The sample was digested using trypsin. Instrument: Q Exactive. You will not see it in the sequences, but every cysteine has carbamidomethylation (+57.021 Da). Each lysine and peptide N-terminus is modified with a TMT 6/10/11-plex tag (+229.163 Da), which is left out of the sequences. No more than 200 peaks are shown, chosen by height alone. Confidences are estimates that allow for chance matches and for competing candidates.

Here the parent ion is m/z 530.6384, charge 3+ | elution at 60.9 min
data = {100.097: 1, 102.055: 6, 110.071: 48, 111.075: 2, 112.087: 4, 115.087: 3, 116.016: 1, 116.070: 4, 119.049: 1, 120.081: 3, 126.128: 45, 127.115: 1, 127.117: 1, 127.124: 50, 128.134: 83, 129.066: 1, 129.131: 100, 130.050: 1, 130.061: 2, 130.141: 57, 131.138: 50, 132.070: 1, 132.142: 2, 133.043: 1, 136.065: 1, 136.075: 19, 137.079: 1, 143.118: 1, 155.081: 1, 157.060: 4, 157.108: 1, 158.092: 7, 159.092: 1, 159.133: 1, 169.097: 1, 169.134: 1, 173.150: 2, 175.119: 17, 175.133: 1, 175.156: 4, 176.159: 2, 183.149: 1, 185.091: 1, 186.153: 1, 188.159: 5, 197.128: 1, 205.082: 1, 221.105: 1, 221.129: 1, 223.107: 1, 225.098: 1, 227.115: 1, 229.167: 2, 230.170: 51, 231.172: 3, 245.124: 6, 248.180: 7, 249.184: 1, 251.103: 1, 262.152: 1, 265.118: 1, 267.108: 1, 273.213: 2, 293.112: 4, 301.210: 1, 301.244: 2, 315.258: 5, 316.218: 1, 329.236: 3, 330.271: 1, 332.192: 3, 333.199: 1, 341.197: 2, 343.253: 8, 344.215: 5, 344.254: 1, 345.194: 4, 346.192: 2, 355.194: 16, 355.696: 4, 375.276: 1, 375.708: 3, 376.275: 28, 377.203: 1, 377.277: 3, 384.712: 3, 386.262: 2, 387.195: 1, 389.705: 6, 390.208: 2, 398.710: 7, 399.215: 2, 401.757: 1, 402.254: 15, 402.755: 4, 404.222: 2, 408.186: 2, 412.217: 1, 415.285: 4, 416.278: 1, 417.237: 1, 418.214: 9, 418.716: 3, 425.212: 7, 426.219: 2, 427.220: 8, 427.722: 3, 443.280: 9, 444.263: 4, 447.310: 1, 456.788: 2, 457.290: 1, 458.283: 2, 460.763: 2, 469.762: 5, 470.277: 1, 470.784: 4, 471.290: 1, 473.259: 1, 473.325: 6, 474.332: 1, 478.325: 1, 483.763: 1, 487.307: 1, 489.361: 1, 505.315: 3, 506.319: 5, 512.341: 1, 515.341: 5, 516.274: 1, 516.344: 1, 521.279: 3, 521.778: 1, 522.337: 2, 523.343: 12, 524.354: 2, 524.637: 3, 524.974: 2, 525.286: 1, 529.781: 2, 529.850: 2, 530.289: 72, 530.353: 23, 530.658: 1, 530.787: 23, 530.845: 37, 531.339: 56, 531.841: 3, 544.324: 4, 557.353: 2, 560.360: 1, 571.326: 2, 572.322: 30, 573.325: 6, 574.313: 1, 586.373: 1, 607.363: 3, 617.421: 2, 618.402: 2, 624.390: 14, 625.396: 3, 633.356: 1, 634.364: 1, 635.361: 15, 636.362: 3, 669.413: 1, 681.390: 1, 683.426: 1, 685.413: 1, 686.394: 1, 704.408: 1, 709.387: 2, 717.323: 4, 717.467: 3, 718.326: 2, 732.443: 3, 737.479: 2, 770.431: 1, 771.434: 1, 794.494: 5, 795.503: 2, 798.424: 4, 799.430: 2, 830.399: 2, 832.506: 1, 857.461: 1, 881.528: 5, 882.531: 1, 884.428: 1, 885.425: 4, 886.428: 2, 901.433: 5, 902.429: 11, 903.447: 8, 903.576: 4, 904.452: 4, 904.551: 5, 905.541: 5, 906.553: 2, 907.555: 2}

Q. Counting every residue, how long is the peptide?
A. Number of residues: 10.

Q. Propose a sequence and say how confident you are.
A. NVEHSGLTFK [0.99]

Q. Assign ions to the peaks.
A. 102.055 = immonium E, 110.071 = immonium H, 111.075 = immonium H iso1, 120.081 = immonium F, 126.128 = reporter, 127.124 = reporter, 128.134 = reporter, 129.131 = reporter, 130.141 = reporter, 131.138 = reporter, 132.142 = reporter iso1, 230.170 = whole tag, 231.172 = whole tag iso1, 316.218 = a1, 344.215 = b1, 346.192 = b4-18^2+, 355.194 = b4^2+, 355.696 = b4^2+ iso1, 376.275 = y1, 377.277 = y1 iso1, 389.705 = b5-18^2+, 390.208 = b5-18^2+ iso1, 398.710 = b5^2+, 399.215 = b5^2+ iso1, 415.285 = a2, 418.214 = b6-18^2+, 418.716 = b6-18^2+ iso1, 427.220 = b6^2+, 427.722 = b6^2+ iso1, 443.280 = b2, 483.763 = b7^2+, 506.319 = y2-17, 523.343 = y2, 524.637 = parent-18^3+, 524.974 = parent-18^3+ iso1, 525.286 = b8-18^2+, 544.324 = a3, 572.322 = b3, 573.325 = b3 iso1, 574.313 = y8^2+, 607.363 = y3-17, 624.390 = y3, 625.396 = y3 iso1, 681.390 = a4, 709.387 = b4, 737.479 = y4, 794.494 = y5, 795.503 = y5 iso1, 881.528 = y6, 882.531 = y6 iso1

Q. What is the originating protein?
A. Ig-like domain-containing protein (A0ABI7Y275), residues 176 to 185.

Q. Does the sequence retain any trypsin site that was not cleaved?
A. Missed cleavages: none.

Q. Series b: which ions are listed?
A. b1, b2, b3, b4, b5, b6 and b7.

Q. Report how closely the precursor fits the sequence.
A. Referenced to the computed m/z of 530.6399, the error is -2.8 ppm.